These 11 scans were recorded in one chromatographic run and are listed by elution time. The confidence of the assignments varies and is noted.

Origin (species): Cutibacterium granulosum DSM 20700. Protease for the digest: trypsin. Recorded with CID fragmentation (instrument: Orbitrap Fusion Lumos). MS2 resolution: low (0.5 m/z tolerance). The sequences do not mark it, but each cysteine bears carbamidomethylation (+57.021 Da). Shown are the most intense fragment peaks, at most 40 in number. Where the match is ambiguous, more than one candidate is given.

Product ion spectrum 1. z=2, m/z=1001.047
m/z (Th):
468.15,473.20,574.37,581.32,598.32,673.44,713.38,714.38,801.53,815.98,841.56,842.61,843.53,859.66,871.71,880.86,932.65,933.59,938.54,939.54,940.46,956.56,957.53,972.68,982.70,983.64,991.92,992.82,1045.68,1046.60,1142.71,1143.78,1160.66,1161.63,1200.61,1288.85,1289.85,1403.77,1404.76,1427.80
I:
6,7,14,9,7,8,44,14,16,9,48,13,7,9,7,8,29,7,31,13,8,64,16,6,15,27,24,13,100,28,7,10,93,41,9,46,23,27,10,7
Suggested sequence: IKENLDKN(+0.98)LMQVTALNR - very high
PTMs: deamidation on N8; Species: Cutibacterium granulosum; Neutral mass: 2000.079 Da
Fragment annotation:
| m/z | ion |
|---|---|
| 473.20 | y4 |
| 574.37 | y5 |
| 598.32 | b5 |
| 673.44 | y6 |
| 713.38 | b6 |
| 714.38 | b6 13C |
| 801.53 | y7 |
| 815.98 | y14^2 |
| 841.56 | b7 |
| 842.61 | b7 13C |
| 871.71 | y15-18^2 |
| 880.86 | y15^2 |
| 932.65 | y8 |
| 933.59 | y8 13C |
| 938.54 | b8-18 |
| 956.56 | b8 |
| 957.53 | b8 13C |
| 991.92 | precursor-18^2 |
| 1045.68 | y9 |
| 1046.60 | y9 13C |
| 1142.71 | y10-18 |
| 1160.66 | y10 |
| 1161.63 | y10 13C |
| 1200.61 | b10 |
| 1288.85 | y11 |
| 1289.85 | y11 13C |
| 1403.77 | y12 |
| 1404.76 | y12 13C |
| 1427.80 | b12 |

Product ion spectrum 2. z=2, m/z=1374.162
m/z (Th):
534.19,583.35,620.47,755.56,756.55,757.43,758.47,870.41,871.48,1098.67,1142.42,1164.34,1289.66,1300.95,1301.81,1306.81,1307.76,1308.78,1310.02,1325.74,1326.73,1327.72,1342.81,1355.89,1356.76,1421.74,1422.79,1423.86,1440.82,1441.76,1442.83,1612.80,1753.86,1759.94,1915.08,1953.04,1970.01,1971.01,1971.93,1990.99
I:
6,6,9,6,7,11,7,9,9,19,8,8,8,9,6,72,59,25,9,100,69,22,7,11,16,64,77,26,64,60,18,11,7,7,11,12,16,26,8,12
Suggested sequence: TATFMPKPIFGDN(+0.98)GSGMHVHSSLWK picked at isotope +1 - moderate
Neutral mass: 2746.309 Da (M+1 peak)
Fragment annotation:
| m/z | ion |
|---|---|
| 534.19 | b5-18 |
| 620.47 | y5 |
| 757.43 | y6 |
| 1289.66 | b12-17 |
| 1300.95 | b24^2 |
| 1306.81 | b12 |
| 1307.76 | b12 13C |
| 1325.74 | y12 |
| 1326.73 | y12 13C |
| 1421.74 | b13 |
| 1422.79 | y13-18 |
| 1423.86 | y13-18 13C |
| 1440.82 | y13 |
| 1441.76 | y13 13C |
| 1612.80 | y15 |
| 1753.86 | b17 |
| 1759.94 | y16 |
| 1953.04 | y18-17 |
| 1970.01 | y18 |

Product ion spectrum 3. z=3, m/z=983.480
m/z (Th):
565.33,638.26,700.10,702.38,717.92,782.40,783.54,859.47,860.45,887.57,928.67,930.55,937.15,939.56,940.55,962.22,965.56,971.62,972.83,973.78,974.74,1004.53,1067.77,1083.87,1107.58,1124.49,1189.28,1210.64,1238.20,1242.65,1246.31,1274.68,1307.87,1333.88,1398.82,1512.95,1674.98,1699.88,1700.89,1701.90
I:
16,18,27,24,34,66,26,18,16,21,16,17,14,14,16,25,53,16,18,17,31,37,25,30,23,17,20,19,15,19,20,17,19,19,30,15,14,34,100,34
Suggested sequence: RLGVIGAN(+0.98)GMIEADIYGNVNSTHVM(+15.99)GSR - moderate
Neutral mass: 2947.418 Da
Fragment annotation:
| m/z | ion |
|---|---|
| 565.33 | y5 |
| 700.10 | b14^2 |
| 702.38 | y6 |
| 782.40 | b8 |
| 783.54 | b8 13C |
| 1004.53 | y9 |
| 1083.87 | y20^2 or b11 |
| 1124.49 | b22^2 |
| 1274.68 | y12 |
| 1398.82 | b14 |
| 1674.98 | b16 |

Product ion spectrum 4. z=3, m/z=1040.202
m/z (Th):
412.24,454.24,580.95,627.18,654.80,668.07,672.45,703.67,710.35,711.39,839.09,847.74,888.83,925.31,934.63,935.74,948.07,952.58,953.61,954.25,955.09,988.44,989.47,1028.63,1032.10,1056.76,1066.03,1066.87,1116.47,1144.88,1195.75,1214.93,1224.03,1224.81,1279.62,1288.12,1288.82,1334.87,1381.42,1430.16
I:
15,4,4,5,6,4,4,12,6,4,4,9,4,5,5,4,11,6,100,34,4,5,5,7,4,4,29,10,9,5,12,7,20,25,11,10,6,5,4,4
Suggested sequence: EMPNAQGGTTPGGIISAEAPIHVSN(+0.98)VQLVTK picked at isotope +1 - low or EMPN(+0.98)AQGGTTPGGIISAEAPIHVSN(+0.98)VQLVTK - very low or EMPNAQ(+0.98)GGTTPGGIISAEAPIHVSN(+0.98)VQLVTK - very low or EMPN(+0.98)AQGGTTPGGIISAEAPIHVSNVQ(+0.98)LVTK - very low
Neutral mass: 3117.584 Da (M+1 peak)
Fragment annotation, taking the likeliest candidate:
| m/z | ion |
|---|---|
| 454.24 | b4-18 |
| 703.67 | b15-18^2 or y13^2 |
| 710.35 | b7-18 |
| 847.74 | y16^2 or b18-18^2 |
| 953.61 | y29^3 |
| 1116.47 | y22^2 |
| 1195.75 | y24^2 |
| 1224.03 | y25^2 |
| 1279.62 | y26-18^2 or y26-17^2 |
| 1288.12 | y26^2 |

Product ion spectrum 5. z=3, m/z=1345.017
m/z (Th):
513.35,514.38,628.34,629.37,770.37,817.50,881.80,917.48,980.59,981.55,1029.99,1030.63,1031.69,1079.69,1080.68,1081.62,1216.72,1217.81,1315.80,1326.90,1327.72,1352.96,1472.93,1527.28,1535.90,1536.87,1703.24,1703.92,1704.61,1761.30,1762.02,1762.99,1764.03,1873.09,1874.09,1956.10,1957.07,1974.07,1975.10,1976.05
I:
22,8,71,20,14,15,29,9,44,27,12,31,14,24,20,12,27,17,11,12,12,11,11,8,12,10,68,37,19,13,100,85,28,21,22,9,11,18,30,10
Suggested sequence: IRQDN(+0.98)AAFLSQNITEAVTPTVPEGYVHVYHQYTIR picked at isotope +1 - low or IRQDN(+0.98)AAFLSQN(+0.98)ITEAVTPTVPEGYVHVYHQYTIR - very low or IRQDN(+0.98)AAFLSQ(+0.98)NITEAVTPTVPEGYVHVYHQYTIR - very low
Neutral mass: 4032.029 Da (M+1 peak)
Fragment annotation, taking the likeliest candidate:
| m/z | ion |
|---|---|
| 513.35 | b4 |
| 514.38 | b4 13C |
| 628.34 | b5 |
| 629.37 | b5 13C |
| 770.37 | b7 |
| 817.50 | y6 |
| 881.80 | y14^2 |
| 917.48 | b8 |
| 980.59 | y7 |
| 981.55 | y7 13C |
| 1029.99 | y17^2 |
| 1030.63 | b9 |
| 1031.69 | b9 13C |
| 1079.69 | y8 |
| 1216.72 | y9 |
| 1217.81 | y9 13C |
| 1315.80 | y10 |
| 1472.93 | b13 |
| 1535.90 | y12 |
| 1536.87 | y12 13C |
| 1703.24 | y30^2 |
| 1762.02 | y14 |
| 1762.99 | y14 13C |
| 1873.09 | b17 or b33^2 |
| 1956.10 | b18-18 |
| 1957.07 | b18-17 |
| 1974.07 | b18 |

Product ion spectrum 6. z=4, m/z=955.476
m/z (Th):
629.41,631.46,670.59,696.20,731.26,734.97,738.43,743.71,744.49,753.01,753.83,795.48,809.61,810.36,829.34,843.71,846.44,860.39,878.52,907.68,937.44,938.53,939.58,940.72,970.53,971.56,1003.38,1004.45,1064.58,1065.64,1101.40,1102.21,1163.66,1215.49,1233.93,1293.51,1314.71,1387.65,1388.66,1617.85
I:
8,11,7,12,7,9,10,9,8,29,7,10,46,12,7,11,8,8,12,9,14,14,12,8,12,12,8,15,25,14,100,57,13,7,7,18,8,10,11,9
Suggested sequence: N(+0.98)GVHTLDHEWAENLPVTFAAEVVDEPGNHIPRPR picked at isotope +1 - moderate or N(+0.98)GVHTLDHEWAENLPVTFAAEVVDEPGN(+0.98)HIPRPR - very low
Species: Cutibacterium granulosum; Neutral mass: 3817.875 Da (M+1 peak)
Fragment annotation, taking the likeliest candidate:
| m/z | ion |
|---|---|
| 631.46 | b11^2 |
| 696.20 | b12^2 or y19-18^3 |
| 738.43 | b7 |
| 753.01 | b13^2 |
| 809.61 | b14^2 |
| 810.36 | y22^3 |
| 843.71 | y15^2 |
| 907.68 | b16^2 |
| 1003.38 | y18^2 |
| 1004.45 | b9 |
| 1101.40 | y20^2 |
| 1215.49 | b33^3 |
| 1314.71 | y24^2 or b24-18^2 |
| 1617.85 | b14 |

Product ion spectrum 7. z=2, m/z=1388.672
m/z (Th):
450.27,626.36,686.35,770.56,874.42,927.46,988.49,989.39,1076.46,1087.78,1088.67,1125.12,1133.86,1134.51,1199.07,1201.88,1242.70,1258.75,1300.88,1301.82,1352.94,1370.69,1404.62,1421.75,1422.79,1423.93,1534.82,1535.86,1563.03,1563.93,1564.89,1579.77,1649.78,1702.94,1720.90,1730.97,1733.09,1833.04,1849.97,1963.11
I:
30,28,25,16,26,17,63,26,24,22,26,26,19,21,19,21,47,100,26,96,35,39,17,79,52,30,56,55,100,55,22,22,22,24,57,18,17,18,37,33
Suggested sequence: LGVIGAN(+0.98)GMIEADIYGNVNSTHVMGSR - high
PTMs: deamidation on N7; Neutral mass: 2775.329 Da
Fragment annotation:
| m/z | ion |
|---|---|
| 450.27 | y4 |
| 626.36 | b7 |
| 686.35 | y6 |
| 874.42 | y8 |
| 927.46 | b10 |
| 988.49 | y9 |
| 989.39 | y9 13C |
| 1076.46 | y20^2 |
| 1087.78 | y10 |
| 1133.86 | y21^2 |
| 1242.70 | b13 |
| 1258.75 | y12 |
| 1301.82 | b26^2 |
| 1404.62 | y13-17 |
| 1421.75 | y13 |
| 1422.79 | y13 13C |
| 1534.82 | y14 |
| 1535.86 | y14 13C |
| 1649.78 | y15 |
| 1702.94 | y16-18 |
| 1720.90 | y16 |
| 1849.97 | y17 |
| 1963.11 | y18 |

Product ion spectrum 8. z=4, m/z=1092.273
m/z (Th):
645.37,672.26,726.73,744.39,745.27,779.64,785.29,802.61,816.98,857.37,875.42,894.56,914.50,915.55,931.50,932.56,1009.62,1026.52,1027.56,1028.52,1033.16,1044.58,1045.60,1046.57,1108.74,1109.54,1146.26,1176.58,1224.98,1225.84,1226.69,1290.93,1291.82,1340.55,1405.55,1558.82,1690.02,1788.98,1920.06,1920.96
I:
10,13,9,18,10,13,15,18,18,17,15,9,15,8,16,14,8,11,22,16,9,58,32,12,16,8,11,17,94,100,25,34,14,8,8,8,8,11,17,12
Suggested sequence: TTDVTGN(+0.98)IELPEGTEMVMPGDNTTMSVHLIHPVAMEEQLK - moderate or TTDVTGNIELPEGTEMVMPGDNTTMSVHLIHPVAMEEQ(+0.98)LK - very low
Neutral mass: 4365.063 Da
Fragment annotation, taking the likeliest candidate:
| m/z | ion |
|---|---|
| 672.26 | b7-18 |
| 914.50 | b9-18 |
| 931.50 | y16^2 or y25-17^3 |
| 1027.56 | b10-18 or y9-17 |
| 1044.58 | y9 |
| 1558.82 | b15 |
| 1690.02 | b16 |
| 1788.98 | b17 |
| 1920.06 | b18 |
| 1920.96 | b18 13C |

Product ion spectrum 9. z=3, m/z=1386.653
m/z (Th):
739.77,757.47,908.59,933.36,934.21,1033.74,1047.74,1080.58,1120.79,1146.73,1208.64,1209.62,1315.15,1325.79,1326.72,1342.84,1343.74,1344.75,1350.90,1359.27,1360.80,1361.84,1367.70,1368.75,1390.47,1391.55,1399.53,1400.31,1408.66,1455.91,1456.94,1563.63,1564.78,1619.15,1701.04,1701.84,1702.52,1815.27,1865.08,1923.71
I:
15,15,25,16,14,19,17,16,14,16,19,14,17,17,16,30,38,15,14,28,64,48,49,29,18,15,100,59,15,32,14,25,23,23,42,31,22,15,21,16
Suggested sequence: TLVNTN(+0.98)IFQSQIPGGM(+15.99)LSNMESQLEAQ(+0.98)GAGDRMDEVMK - very low or TLVN(+0.98)TNIFQSQIPGGM(+15.99)LSNMESQLEAQ(+0.98)GAGDRMDEVMK - very low or TLVNTNIFQSQIPGGM(+15.99)LSNMESQLEAQ(+0.98)GAGDRMDEVMK picked at isotope +1 - very low or TLVNTN(+0.98)IFQSQIPGGMLSNM(+15.99)ESQLEAQ(+0.98)GAGDRMDEVMK - very low
Neutral mass: 4156.937 Da
Fragment annotation, taking the likeliest candidate:
| m/z | ion |
|---|---|
| 757.47 | b7 |
| 908.59 | y7 |
| 1080.58 | y9 |
| 1120.79 | y20^2 |
| 1208.64 | y11 |
| 1209.62 | y11 13C |
| 1342.84 | b12-18 or y25-17^2 |
| 1343.74 | b12-17 |
| 1344.75 | b12-17 13C |
| 1360.80 | b12 |
| 1361.84 | b12 13C |
| 1399.53 | y26^2 |
| 1408.66 | y13 |
| 1455.91 | y27^2 |
| 1563.63 | y29^2 |
| 1701.04 | y31^2 or b16-18 |
| 1815.27 | y33^2 |

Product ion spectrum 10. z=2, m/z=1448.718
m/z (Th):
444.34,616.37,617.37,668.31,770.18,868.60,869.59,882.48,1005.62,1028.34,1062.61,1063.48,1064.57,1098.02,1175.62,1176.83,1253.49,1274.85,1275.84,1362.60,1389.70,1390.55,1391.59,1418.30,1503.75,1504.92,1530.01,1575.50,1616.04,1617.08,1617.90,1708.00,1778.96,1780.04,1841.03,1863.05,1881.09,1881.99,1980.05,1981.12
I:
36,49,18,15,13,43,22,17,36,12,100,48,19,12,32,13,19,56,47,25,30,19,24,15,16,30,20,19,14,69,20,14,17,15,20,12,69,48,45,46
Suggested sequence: DSVMNSIGIVTYLNDVIGHHN(+0.98)GDLVGR - high
PTMs: deamidation on N21; Species: Cutibacterium granulosum; Neutral mass: 2895.421 Da
Fragment annotation:
| m/z | ion |
|---|---|
| 444.34 | y4 |
| 616.37 | y6 |
| 868.60 | y8 |
| 869.59 | y8 13C |
| 1005.62 | y9 |
| 1062.61 | y10 |
| 1063.48 | y10 13C |
| 1175.62 | y11 |
| 1274.85 | y12 |
| 1275.84 | y12 13C |
| 1389.70 | y13 |
| 1390.55 | y13 13C |
| 1391.59 | y26^2 |
| 1503.75 | y14 |
| 1617.08 | y15 |
| 1617.90 | y15 13C |
| 1863.05 | y17-18 |
| 1881.09 | y17 |
| 1881.99 | y17 13C |
| 1980.05 | y18 |
| 1981.12 | y18 13C |

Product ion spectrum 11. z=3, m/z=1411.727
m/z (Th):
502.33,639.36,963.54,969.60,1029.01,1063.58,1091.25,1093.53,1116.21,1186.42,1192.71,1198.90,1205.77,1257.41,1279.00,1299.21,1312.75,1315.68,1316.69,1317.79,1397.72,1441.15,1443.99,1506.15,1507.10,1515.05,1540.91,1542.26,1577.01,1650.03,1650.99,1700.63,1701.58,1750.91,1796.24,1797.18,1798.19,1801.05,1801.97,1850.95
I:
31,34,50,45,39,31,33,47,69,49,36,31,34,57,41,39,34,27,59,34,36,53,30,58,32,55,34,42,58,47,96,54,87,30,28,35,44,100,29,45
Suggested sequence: VFGNDVTVTFAAEAGQLELN(+0.98)VMEPALAQ(+0.98)SLFESIHLLTR - very low or VFGNDVTVTFAAEAGQLELN(+0.98)VMEPALAQSLFESIHLLTR picked at isotope +1 - very low or VFGNDVTVTFAAEAGQLELNVMEPALAQ(+0.98)SLFESIHLLTR picked at isotope +1 - very low
Neutral mass: 4232.159 Da
Fragment annotation, taking the likeliest candidate:
| m/z | ion |
|---|---|
| 502.33 | y4 |
| 639.36 | y5 |
| 963.54 | y17^2 |
| 1029.01 | y18^2 |
| 1192.71 | y21^2 |
| 1257.41 | y22^2 |
| 1315.68 | y11 |
| 1506.15 | y27^2 |
| 1542.26 | y28^2 |
| 1650.99 | y30^2 |
| 1701.58 | y31^2 |
| 1750.91 | y32^2 |
| 1797.18 | y16 |
| 1798.19 | b34^2 |
| 1850.95 | y34^2 |